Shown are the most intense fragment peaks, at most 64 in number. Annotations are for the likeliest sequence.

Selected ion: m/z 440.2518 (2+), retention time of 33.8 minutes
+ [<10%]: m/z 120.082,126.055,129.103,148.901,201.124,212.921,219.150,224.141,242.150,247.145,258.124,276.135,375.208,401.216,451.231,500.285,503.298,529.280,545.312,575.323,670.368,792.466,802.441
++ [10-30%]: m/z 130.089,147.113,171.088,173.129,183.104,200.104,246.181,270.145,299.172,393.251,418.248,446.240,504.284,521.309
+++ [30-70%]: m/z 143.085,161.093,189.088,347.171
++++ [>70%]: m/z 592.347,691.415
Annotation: [(147.113, "y1+ +K"), (246.181, "y2+ +V"), (393.251, "y3+ +F"), (521.309, "y4+ +Q"), (592.347, "y5+ +A"), (691.415, "y6+ +V"), (792.466, "y7+ +T"), (189.088, "b2+ +ST"), (129.103, "y1-H2O+"), (503.298, "y4-H2O+"), (504.284, "y4-NH3+"), (575.323, "y5-NH3+"), (270.145, "b3-H2O+"), (161.093, "a2+"), (173.129, "internal-TV-CO"), (200.104, "internal-AQ"), (201.124, "internal-TV"), (219.150, "internal-FV-CO"), (247.145, "internal-FV"), (276.135, "internal-QF"), (299.172, "internal-VAQ"), (347.171, "internal-AQF"), (446.240, "internal-VAQF"), (120.082, "immonium F")]
ID: STVAQFVK
Confidence: 99%
Could also be: none close
Modified residues: none | Mass error: +3.3 ppm | Matched intensity: 78% | Bond coverage: 7 of 7 | From protein: ATP synthase subunit alpha (atpA, Q57B86) | Organism: Brucella abortus

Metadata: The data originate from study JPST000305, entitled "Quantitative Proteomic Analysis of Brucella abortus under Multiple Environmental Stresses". Material from Brucella abortus was analysed. Conditions of this sample: strain: 104-M; material: cells. Enzymatic digestion was performed using trypsin. The spectra were recorded on Q Exactive.